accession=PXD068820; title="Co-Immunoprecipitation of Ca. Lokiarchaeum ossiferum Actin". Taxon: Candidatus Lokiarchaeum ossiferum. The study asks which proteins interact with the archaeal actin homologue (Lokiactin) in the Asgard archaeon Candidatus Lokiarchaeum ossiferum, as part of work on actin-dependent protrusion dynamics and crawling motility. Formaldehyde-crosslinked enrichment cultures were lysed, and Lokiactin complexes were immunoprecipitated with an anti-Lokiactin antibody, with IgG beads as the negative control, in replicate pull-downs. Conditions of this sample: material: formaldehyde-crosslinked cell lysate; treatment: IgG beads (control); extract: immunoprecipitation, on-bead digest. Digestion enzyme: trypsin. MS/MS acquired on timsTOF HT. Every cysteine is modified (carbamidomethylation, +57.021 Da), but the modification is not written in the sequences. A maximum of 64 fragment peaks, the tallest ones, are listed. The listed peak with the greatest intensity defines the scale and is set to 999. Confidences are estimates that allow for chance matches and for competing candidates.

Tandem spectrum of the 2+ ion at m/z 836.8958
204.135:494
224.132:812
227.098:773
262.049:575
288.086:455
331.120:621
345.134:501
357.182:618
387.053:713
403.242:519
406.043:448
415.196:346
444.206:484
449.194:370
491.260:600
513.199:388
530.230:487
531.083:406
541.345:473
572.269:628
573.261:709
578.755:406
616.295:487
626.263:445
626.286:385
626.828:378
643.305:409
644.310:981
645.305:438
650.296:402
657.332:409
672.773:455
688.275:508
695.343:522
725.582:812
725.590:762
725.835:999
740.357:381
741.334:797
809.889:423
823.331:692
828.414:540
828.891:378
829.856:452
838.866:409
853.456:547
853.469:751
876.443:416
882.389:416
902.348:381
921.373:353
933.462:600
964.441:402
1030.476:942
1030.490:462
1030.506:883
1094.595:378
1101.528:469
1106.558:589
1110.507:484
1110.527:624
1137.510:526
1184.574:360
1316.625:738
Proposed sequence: unknown
Precursor neutral mass: 1671.777 Da